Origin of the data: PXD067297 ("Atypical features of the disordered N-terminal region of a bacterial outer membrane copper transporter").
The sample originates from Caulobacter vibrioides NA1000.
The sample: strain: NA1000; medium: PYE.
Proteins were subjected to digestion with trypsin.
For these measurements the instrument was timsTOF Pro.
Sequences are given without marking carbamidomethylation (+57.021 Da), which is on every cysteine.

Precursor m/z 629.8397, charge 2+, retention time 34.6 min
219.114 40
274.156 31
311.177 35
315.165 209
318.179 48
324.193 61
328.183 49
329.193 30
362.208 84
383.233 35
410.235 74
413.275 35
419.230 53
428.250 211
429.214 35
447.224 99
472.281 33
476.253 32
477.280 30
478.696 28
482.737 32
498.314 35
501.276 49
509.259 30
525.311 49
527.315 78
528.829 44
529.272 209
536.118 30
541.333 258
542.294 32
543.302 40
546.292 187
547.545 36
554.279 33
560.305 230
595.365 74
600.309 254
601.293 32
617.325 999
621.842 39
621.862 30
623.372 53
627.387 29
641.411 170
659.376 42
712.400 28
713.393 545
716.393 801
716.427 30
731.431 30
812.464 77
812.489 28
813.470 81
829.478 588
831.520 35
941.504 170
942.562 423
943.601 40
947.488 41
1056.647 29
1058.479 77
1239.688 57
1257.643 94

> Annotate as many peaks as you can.
219.114 b_2
318.179 b_3
419.230 a_4
429.214 b_4-H2O
447.224 b_4
529.272 y_4
546.292 b_5
600.309 y_5
659.376 b_6
712.400 b_7-H2O
713.393 y_6
812.464 y_7
813.470 y_7 13C
941.504 y_8

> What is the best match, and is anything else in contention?
AFVEVIAPEQR, probability 0.99
Another precursor seems to contribute: SNILLVGPTGTGK (2+, m/z 628.86): b_3 315.165, b_4 428.250, b_5 541.333, y_6 560.305, y_7 617.325, y_8 716.393, y_9 829.478, y_10 942.562